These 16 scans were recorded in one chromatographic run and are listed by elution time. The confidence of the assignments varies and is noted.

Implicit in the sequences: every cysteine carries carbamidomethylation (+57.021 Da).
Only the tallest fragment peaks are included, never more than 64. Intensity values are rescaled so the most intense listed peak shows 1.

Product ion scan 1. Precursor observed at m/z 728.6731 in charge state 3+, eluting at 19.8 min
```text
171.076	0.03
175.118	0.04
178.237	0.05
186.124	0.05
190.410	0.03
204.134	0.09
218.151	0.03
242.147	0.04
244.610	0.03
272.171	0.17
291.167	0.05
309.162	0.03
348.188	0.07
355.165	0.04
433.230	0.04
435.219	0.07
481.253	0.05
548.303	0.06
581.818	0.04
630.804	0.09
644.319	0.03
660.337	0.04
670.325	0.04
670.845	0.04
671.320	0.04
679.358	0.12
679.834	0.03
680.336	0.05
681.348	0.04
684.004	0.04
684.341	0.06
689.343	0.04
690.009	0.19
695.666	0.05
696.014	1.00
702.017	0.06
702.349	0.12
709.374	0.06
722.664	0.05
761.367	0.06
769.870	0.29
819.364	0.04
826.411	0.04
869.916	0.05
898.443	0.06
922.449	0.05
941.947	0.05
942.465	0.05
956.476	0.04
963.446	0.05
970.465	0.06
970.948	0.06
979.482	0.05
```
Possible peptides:
1. RS[Phospho]PASIDRQNTQSDISGSGK (prob. 60%)
2. RSPAS[Phospho]IDRQNTQSDISGSGK (prob. 35%)
Assignments under the best match:
mz,ion
204.134,y2
291.167,y3
348.188,y4
435.219,y5
548.303,y6
979.482,y10
689.343,y13^2+
963.446,b8
186.124,y2-H2O
680.336,y13-H2O^2+
922.449,y18-NH3^2+
481.253,b5-H3PO4
709.374,b7-H3PO4
433.230,b8-H3PO4^2+
769.870,b14-H3PO4^2+
826.411,b15-H3PO4^2+
869.916,b16-H3PO4^2+
898.443,b17-H3PO4^2+
941.947,b18-H3PO4^2+
970.465,b19-H3PO4^2+
696.014,p-H3PO4^3+
722.664,p-H2O^3+

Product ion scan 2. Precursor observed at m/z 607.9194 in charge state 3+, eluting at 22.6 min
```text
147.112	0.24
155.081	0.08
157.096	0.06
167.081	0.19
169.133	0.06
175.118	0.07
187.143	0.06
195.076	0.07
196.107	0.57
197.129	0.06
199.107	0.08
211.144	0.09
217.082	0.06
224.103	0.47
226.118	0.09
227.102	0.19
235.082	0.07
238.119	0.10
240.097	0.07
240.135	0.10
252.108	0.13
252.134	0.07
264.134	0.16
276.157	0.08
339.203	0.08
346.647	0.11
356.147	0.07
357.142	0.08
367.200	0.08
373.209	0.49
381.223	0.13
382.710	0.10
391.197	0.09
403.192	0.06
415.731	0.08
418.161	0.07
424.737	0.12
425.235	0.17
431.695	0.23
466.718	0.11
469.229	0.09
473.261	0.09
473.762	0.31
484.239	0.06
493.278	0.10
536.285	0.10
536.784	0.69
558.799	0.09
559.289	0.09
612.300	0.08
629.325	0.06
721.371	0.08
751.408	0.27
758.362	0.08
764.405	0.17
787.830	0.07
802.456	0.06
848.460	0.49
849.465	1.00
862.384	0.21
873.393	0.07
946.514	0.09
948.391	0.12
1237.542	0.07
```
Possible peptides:
1. LPEEPS[Phospho]SEDEQQPEK (prob. 50%)
2. LPEEPSS[Phospho]EDEQQPEK (prob. 35%)
Assignments under the best match:
mz,ion
147.112,y1
276.157,y2
373.209,y3
629.325,y5
758.362,y6
873.393,y7
211.144,b2
469.229,b4
484.239,y4-NH3
612.300,y5-NH3

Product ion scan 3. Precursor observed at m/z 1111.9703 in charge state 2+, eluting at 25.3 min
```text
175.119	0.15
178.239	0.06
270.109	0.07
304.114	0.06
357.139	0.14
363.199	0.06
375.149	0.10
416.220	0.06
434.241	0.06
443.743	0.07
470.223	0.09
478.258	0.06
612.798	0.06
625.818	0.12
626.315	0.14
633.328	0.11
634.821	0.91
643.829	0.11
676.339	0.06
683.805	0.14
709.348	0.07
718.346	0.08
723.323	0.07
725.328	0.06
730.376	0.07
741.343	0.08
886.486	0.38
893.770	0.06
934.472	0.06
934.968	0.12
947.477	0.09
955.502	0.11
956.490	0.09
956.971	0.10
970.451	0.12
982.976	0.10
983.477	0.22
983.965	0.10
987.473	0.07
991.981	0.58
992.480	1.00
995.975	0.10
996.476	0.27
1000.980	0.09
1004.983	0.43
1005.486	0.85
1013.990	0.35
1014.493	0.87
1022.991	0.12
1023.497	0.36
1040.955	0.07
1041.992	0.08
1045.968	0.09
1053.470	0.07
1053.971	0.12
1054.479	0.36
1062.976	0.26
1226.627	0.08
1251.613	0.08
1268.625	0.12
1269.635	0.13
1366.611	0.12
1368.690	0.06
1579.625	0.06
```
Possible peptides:
1. DTASLSTT[Phospho]PSES[Phospho]PRAQATSR (prob. 90%)
Elemental formula: C82H141N27O41P2; Explained intensity: 35%
Assignments:
mz,ion
175.119,y1
363.199,y3
434.241,y4
633.328,y6
886.486,y8
1053.470,y9
1366.611,y12
683.805,y12^2+
375.149,b4
416.220,y4-H2O
955.502,y9-H3PO4
1268.625,y12-H3PO4
634.821,y12-H3PO4^2+
725.328,y13-H3PO4^2+
1005.486,y19-H3PO4^2+
270.109,b3-H2O
357.139,b4-H2O
470.223,b5-H2O
1062.976,p-H3PO4^2+
1269.635,y12-H3PO4 13C

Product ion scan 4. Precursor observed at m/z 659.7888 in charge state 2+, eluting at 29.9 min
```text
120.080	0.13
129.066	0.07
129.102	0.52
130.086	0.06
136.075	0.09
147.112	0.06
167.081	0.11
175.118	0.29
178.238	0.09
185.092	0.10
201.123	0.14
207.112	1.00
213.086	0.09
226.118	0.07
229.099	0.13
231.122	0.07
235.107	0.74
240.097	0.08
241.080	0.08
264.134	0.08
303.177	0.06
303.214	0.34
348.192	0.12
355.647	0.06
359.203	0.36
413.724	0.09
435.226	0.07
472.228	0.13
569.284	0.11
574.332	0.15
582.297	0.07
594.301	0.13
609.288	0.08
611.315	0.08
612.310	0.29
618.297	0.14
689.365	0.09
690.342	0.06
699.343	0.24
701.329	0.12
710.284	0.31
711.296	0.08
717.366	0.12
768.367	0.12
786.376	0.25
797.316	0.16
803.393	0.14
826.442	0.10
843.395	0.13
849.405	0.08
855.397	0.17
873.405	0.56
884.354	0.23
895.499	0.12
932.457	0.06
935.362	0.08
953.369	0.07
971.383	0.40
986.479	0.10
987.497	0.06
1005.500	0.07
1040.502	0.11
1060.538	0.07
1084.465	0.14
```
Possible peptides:
1. SFISSSPSS[Phospho]PSR (prob. 85%)
2. SFISSSPS[Phospho]SPSR (prob. 15%)
Elemental formula: C52H84N15O23P; Explained intensity: 56%
Assignments under the best match:
mz,ion
175.118,y1
359.203,y3
710.284,y6
355.647,y6^2+
797.316,y7
884.354,y8
971.383,y9
1084.465,y10
235.107,b2
348.192,b3
435.226,b4
609.288,b6
612.310,y6-H3PO4
699.343,y7-H3PO4
786.376,y8-H3PO4
873.405,y9-H3PO4
953.369,y9-H2O
207.112,a2
167.081,int(SP-H2O)
185.092,int(SP)
201.123,int(IS)
120.080,immonium F

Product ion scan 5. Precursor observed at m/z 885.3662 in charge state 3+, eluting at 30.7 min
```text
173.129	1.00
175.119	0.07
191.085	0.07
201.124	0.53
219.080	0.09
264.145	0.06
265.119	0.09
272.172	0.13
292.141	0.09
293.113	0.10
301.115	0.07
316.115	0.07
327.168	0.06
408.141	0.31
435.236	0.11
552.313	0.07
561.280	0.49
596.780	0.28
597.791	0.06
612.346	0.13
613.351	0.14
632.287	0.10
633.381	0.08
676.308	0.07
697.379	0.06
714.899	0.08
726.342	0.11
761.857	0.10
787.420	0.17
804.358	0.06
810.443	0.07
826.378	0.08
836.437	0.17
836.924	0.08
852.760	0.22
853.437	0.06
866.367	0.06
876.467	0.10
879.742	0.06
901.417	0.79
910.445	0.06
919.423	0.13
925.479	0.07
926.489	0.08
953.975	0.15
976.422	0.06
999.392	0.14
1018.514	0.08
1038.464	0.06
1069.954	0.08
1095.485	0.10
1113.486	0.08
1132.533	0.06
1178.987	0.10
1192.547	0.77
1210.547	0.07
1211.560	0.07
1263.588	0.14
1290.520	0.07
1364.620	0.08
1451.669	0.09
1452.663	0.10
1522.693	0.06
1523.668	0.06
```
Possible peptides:
1. TVMSGENADEASTAPGHPQDGS[Phospho]YPR (prob. 99%)
Elemental formula: C105H161N32O45PS; Explained intensity: 66%
Assignments:
mz,ion
175.119,y1
272.172,y2
435.236,y3
999.392,y8
1290.520,y11
201.124,b2
561.280,y5-H3PO4
676.308,y6-H3PO4
804.358,y7-H3PO4
901.417,y8-H3PO4
1038.464,y9-H3PO4
1095.485,y10-H3PO4
1192.547,y11-H3PO4
596.780,y11-H3PO4^2+
1263.588,y12-H3PO4
632.287,y12-H3PO4^2+
1364.620,y13-H3PO4
1451.669,y14-H3PO4
726.342,y14-H3PO4^2+
1522.693,y15-H3PO4
761.857,y15-H3PO4^2+
826.378,y16-H3PO4^2+
866.367,y16-H2O^2+
976.422,y19-H3PO4^2+
173.129,a2
191.085,int(MS-CO)
219.080,int(MS)
292.141,int(PGH)
301.115,int(GEN)
316.115,int(ADE)
327.168,int(TAPG)
1452.663,y14-H3PO4 13C

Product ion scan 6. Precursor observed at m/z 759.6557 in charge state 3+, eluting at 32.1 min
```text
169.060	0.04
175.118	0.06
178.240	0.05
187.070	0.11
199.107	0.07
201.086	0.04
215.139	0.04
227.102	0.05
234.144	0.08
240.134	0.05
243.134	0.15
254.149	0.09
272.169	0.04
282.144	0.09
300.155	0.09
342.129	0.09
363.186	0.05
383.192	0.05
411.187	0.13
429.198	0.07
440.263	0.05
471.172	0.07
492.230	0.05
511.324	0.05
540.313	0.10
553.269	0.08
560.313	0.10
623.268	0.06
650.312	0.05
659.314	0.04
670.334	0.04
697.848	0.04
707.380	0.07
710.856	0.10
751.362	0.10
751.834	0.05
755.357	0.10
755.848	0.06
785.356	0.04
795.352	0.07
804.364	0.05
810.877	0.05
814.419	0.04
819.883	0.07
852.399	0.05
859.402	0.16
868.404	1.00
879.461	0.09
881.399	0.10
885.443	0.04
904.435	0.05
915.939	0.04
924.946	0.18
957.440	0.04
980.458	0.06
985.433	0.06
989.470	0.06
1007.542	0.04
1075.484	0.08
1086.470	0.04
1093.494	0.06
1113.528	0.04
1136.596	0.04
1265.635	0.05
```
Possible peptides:
1. QREQQDTAESS[Phospho]DDFGSQLR (prob. 50%)
2. QREQQDTAES[Phospho]SDDFGSQLR (prob. 40%)
Assignments under the best match:
mz,ion
175.118,y1
560.313,y5
707.380,y6
670.334,b5
785.356,b6
957.440,b8
1086.470,b9
1093.494,y10-H3PO4
868.404,b7-H2O

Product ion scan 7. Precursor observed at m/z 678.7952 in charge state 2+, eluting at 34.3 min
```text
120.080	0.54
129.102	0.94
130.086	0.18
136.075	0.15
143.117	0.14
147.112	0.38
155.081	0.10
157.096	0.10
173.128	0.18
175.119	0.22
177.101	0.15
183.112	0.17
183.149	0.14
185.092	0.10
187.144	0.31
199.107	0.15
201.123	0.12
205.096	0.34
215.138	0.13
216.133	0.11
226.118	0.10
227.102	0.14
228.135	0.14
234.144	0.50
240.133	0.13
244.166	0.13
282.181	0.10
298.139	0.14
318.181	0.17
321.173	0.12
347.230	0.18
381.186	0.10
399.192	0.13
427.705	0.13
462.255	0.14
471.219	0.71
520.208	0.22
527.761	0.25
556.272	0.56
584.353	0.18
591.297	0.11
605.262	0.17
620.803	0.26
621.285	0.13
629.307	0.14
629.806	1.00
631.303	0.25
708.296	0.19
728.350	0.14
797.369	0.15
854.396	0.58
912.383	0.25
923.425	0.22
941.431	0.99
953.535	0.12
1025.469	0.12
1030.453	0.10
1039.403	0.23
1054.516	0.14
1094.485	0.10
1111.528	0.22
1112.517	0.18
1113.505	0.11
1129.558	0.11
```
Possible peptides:
1. FGISGS[Phospho]HEDLSK (prob. 99%)
Elemental formula: C55H86N15O23P; Explained intensity: 67%
Assignments:
mz,ion
147.112,y1
234.144,y2
347.230,y3
462.255,y4
591.297,y5
728.350,y6
1039.403,y9
520.208,y9^2+
605.262,y11^2+
205.096,b2
318.181,b3
129.102,y1-H2O
130.086,y1-NH3
216.133,y2-H2O
399.192,y7-H3PO4^2+
854.396,y8-H3PO4
427.705,y8-H3PO4^2+
941.431,y9-H3PO4
471.219,y9-H3PO4^2+
1054.516,y10-H3PO4
527.761,y10-H3PO4^2+
1111.528,y11-H3PO4
556.272,y11-H3PO4^2+
912.383,b9-H3PO4
1025.469,b10-H3PO4
177.101,a2
629.806,p-H3PO4^2+
173.128,int(IS-CO)
183.112,int(IS-H2O)
201.123,int(IS)
120.080,immonium F

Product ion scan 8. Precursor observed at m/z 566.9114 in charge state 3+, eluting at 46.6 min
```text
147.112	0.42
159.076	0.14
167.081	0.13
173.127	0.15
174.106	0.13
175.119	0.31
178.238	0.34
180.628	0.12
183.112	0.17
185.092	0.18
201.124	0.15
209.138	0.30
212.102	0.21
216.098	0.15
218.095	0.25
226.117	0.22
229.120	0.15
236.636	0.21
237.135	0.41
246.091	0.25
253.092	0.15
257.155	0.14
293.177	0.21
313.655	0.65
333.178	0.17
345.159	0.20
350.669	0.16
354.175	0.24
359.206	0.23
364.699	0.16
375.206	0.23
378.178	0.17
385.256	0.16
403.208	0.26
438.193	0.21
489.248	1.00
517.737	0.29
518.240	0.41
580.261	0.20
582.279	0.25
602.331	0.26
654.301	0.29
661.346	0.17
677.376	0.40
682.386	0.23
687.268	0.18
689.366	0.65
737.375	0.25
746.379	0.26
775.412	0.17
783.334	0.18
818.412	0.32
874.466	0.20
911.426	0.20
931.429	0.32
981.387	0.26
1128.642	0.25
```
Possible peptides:
1. GGYHGS[Phospho]LEESLGGPMK (prob. 90%)
Elemental formula: C69H108N19O27PS; Explained intensity: 25%
Assignments:
mz,ion
147.112,y1
375.206,y3
489.248,y5
602.331,y6
689.366,y7
818.412,y8
654.301,b7-H3PO4
783.334,b8-H3PO4
212.102,int(GGP)

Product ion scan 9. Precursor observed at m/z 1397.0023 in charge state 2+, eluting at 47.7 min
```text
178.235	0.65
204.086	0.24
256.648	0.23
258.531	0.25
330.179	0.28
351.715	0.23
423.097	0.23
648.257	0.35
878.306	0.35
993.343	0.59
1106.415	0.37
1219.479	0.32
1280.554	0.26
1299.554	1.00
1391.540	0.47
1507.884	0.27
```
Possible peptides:
1. MESEAGADDS[Phospho]AEEGDLLDDDDNEDR (prob. 35%)
2. MES[Phospho]EAGADDSAEEGDLLDDDDNEDR (prob. 25%)
Assignments under the best match:
mz,ion
648.257,y5
878.306,y7
993.343,y8
1106.415,y9
1219.479,y10
1391.540,y12

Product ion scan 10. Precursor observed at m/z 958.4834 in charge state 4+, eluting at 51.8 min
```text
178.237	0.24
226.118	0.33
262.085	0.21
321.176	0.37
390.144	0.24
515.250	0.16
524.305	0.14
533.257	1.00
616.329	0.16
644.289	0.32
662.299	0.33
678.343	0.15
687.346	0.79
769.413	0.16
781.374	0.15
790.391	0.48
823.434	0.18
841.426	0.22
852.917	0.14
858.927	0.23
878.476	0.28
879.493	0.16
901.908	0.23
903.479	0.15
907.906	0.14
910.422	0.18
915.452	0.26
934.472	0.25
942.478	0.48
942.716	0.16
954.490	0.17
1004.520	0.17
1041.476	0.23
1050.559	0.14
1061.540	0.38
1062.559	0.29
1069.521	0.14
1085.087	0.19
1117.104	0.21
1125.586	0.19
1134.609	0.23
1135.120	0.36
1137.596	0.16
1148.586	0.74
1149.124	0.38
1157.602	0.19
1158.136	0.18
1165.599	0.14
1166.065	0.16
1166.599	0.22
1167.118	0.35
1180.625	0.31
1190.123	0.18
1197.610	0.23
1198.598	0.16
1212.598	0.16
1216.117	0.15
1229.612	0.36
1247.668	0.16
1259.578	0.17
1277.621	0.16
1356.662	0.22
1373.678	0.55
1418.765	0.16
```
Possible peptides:
1. M[Oxidation]NQLLSRT[Phospho]PALSPQRPLTTQQPQSGTLKEPDSSK (prob. 35%)
2. M[Oxidation]NQLLS[Phospho]RTPALSPQRPLTTQQPQSGTLKEPDSSK (prob. 35%)
3. M[Oxidation]NQLLSRTPALS[Phospho]PQRPLTTQQPQSGTLKEPDSSK (prob. 15%)
Assignments under the best match:
mz,ion
321.176,y3
533.257,y5
662.299,y6
790.391,y7
903.479,y8
1004.520,y9
1061.540,y10
1148.586,y11
1373.678,y13
687.346,y13^2+
262.085,b2
390.144,b3
1165.599,b20^2+
1229.612,b21^2+
515.250,y5-H2O
644.289,y6-H2O
1356.662,y13-NH3
678.343,y13-H2O^2+
841.426,b7-H2O
942.478,b8-H3PO4
1180.625,b21-H3PO4^2+
226.118,int(PQ)

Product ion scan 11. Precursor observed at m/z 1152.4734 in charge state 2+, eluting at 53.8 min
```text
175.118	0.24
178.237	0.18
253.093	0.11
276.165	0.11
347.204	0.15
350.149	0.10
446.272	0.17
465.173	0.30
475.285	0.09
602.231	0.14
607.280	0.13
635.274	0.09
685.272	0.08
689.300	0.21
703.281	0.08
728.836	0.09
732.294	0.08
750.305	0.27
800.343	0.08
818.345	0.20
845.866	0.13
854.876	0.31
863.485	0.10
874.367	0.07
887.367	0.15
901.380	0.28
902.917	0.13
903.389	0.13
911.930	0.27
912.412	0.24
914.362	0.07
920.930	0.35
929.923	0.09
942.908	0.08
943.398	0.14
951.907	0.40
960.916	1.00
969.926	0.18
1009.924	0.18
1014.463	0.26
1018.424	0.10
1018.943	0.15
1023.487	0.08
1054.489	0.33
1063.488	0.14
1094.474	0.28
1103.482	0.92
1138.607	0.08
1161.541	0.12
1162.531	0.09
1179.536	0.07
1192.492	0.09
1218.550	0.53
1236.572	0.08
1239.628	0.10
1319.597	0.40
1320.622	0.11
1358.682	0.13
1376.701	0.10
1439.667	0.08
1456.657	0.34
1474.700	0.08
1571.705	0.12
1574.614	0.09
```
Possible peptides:
1. VADPDHDHTGFLT[Phospho]EY[Phospho]VATR (prob. 99%)
Elemental formula: C94H140N26O38P2; Explained intensity: 59%
Assignments:
mz,ion
175.118,y1
276.165,y2
347.204,y3
446.272,y4
689.300,y5
818.345,y6
635.274,b6
750.305,b7
887.367,b8
1192.492,b11
800.343,y6-H2O
901.380,y7-H3PO4
1014.463,y8-H3PO4
1161.541,y9-H3PO4
1218.550,y10-H3PO4
1319.597,y11-H3PO4
1456.657,y12-H3PO4
728.836,y12-H3PO4^2+
1571.705,y13-H3PO4
854.876,y14-H3PO4^2+
960.916,y16-H3PO4^2+
1018.424,y17-H3PO4^2+
732.294,b7-H2O
607.280,a6
1103.482,p-H3PO4^2+
253.093,int(DH)
465.173,int(DPDH)
602.231,int(PDHDH)
703.281,int(PDHDHT)

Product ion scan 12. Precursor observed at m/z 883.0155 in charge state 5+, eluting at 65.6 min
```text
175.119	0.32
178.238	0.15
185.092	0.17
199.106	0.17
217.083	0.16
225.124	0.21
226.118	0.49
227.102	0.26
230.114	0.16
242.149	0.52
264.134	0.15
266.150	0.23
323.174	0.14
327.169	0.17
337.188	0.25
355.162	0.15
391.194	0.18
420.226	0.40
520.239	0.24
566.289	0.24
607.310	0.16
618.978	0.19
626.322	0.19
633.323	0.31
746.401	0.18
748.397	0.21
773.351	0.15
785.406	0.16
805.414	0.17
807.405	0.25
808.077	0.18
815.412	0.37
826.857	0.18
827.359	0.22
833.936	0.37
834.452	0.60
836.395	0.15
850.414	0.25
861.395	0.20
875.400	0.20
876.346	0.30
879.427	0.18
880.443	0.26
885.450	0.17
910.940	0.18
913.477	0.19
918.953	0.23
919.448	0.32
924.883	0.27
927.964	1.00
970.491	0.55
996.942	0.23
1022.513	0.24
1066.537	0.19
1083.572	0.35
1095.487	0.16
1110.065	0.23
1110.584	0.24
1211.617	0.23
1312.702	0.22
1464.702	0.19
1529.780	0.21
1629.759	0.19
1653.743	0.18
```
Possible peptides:
1. LQPEQGS[Phospho]PKKCEAEEAEPPAATQPQTSETQISHLLESER (prob. 85%)
Elemental formula: C181H293N52O72PS; Explained intensity: 45%
Assignments:
mz,ion
175.119,y1
391.194,y3
520.239,y4
633.323,y5
746.401,y6
970.491,y8
1083.572,y9
1211.617,y10
1312.702,y11
815.412,y14^2+
879.427,y15^2+
927.964,y16^2+
618.978,y16^3+
807.405,y22^3+
850.414,y23^3+
242.149,b2
1066.537,y9-NH3
918.953,y16-H2O^2+
919.448,y16-NH3^2+
225.124,b2-NH3
266.150,int(PPA)
337.188,int(PPAA)
355.162,int(QPE)
566.289,int(PPAATQ)

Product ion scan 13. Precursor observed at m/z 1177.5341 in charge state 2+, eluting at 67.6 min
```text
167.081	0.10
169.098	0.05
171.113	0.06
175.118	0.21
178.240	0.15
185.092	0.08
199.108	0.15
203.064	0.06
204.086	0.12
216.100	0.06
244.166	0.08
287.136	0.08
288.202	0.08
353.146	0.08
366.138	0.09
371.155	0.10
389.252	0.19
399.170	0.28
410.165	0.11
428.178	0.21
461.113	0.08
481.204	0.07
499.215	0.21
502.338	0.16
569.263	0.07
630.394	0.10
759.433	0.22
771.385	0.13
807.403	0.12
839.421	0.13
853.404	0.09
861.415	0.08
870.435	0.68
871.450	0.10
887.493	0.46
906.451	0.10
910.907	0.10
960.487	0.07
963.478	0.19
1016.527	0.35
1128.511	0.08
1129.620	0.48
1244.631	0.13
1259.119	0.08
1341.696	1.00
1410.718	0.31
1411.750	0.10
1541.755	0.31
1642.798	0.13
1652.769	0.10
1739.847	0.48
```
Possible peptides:
1. ETTGGAPTMS[Phospho]PDLEQEQLTIR (prob. 99%)
Elemental formula: C94H157N26O40PS; Explained intensity: 70%
Assignments:
mz,ion
175.118,y1
288.202,y2
389.252,y3
502.338,y4
630.394,y5
759.433,y6
887.493,y7
1016.527,y8
1129.620,y9
1244.631,y10
1341.696,y11
1410.718,y12-H3PO4
1541.755,y13-H3PO4
771.385,y13-H3PO4^2+
1642.798,y14-H3PO4
1739.847,y15-H3PO4
870.435,y15-H3PO4^2+
910.907,y15-NH3^2+
371.155,b4-H2O
428.178,b5-H2O
499.215,b6-H2O
169.098,int(AP)
171.113,int(PT-CO)
199.108,int(PT)
287.136,int(TGGA)

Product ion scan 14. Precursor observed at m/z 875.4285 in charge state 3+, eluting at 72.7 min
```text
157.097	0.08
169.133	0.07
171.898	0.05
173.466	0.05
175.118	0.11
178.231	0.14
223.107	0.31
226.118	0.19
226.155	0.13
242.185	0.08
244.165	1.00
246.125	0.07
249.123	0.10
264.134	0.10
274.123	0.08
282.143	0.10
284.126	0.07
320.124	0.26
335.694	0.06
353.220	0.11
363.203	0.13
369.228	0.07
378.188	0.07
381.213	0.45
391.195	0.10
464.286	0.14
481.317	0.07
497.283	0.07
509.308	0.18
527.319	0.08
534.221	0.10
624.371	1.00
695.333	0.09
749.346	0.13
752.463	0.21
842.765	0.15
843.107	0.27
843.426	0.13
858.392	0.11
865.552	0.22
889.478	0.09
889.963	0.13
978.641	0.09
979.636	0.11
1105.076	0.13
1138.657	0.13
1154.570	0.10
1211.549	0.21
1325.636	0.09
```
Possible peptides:
1. S[Phospho]YSVDKSPQDEGLCLLKPPSVPK (prob. 40%)
2. SYS[Phospho]VDKSPQDEGLCLLKPPSVPK (prob. 30%)
3. SYSVDKS[Phospho]PQDEGLCLLKPPSVPK (prob. 20%)
Assignments under the best match:
mz,ion
244.165,y2
527.319,y5
624.371,y6
752.463,y7
865.552,y8
978.641,y9
1138.657,y10
889.478,y16^2+
226.155,y2-H2O
509.308,y5-H2O
481.317,y9-NH3^2+
320.124,b3-H3PO4
534.221,b5-H3PO4
749.346,b7-H3PO4
842.765,p-H3PO4^3+
226.118,int(PQ)
242.185,int(LK)
246.125,int(LC-CO)
264.134,int(PPS-H2O)
274.123,int(LC)
282.143,int(PPS)
381.213,int(PPSV)
843.107,p-H3PO4^3+ 13C

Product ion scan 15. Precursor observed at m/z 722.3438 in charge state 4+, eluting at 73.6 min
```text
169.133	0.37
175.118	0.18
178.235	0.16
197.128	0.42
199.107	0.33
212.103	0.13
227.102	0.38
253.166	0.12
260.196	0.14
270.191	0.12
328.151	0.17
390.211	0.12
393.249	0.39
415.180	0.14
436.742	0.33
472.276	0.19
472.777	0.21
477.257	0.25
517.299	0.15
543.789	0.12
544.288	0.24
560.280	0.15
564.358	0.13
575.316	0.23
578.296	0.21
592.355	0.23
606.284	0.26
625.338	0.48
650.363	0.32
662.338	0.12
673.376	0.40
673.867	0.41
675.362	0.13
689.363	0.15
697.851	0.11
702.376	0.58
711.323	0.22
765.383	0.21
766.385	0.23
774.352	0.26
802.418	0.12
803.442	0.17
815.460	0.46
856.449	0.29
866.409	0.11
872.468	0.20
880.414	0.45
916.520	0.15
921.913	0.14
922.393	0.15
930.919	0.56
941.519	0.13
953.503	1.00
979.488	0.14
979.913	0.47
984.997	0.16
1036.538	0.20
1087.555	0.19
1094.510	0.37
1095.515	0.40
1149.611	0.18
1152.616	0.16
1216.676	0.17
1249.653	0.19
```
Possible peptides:
1. LRPSRS[Phospho]AEDLTDGSYDDILNAEQLK (prob. 40%)
2. LRPS[Phospho]RSAEDLTDGSYDDILNAEQLK (prob. 40%)
3. LRPSRSAEDLT[Phospho]DGSYDDILNAEQLK (prob. 10%)
Assignments under the best match:
mz,ion
260.196,y2
517.299,y4
702.376,y6
815.460,y7
270.191,b2
711.323,b12^2+
922.393,b16^2+
979.913,b17^2+
253.166,b2-NH3
175.118,b3-H2O^2+
662.338,b12-H3PO4^2+
774.352,b14-H2O^2+
930.919,b17-H3PO4^2+
697.851,p-H3PO4^4+

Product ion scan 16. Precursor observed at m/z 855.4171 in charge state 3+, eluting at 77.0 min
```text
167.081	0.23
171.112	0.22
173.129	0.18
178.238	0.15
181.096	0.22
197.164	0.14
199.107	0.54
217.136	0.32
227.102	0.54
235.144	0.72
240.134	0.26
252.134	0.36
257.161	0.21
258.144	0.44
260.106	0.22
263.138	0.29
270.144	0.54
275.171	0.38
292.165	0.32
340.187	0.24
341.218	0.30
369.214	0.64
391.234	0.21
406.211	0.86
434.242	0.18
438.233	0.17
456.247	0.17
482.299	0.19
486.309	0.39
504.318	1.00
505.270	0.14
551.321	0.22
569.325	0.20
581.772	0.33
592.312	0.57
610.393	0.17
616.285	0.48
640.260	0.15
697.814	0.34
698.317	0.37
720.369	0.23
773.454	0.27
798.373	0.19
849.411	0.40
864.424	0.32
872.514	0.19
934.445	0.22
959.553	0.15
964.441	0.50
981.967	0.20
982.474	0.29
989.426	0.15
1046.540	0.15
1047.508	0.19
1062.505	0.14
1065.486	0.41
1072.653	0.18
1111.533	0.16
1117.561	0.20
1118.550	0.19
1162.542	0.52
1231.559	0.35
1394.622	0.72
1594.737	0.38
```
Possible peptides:
1. VYKLPTAVSLYS[Phospho]PTDEQSVMQK (prob. 99%)
Elemental formula: C111H179N26O39PS; Explained intensity: 72%
Assignments:
mz,ion
275.171,y2
406.211,y3
592.312,y5
720.369,y6
849.411,y7
964.441,y8
1065.486,y9
1162.542,y10
581.772,y10^2+
263.138,b2
391.234,b3
504.318,b4
773.454,b7
872.514,b8
959.553,b9
257.161,y2-H2O
258.144,y2-NH3
1231.559,y11-H3PO4
616.285,y11-H3PO4^2+
1394.622,y12-H3PO4
697.814,y12-H3PO4^2+
1594.737,y14-H3PO4
981.967,y18-H3PO4^2+
486.309,b4-H2O
235.144,a2
171.112,int(AV)
181.096,int(PT-H2O)
199.107,int(PT)
252.134,int(PTA-H2O)
260.106,int(MQ)
270.144,int(PTA)
292.165,int(YK)
369.214,int(PTAV)
456.247,int(PTAVS)
569.325,int(PTAVSL)
698.317,y12-H3PO4^2+ 13C
982.474,y18-H3PO4^2+ 13C

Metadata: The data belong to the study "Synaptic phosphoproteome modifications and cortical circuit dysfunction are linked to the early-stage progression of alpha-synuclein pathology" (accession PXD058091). The analysed material came from Mus musculus. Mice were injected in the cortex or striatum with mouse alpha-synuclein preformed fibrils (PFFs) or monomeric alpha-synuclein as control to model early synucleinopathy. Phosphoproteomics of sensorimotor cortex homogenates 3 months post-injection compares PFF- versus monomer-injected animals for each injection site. Proteolysis was carried out with trypsin. The instrument was Orbitrap Fusion Lumos, and the fragmentation method was HCD.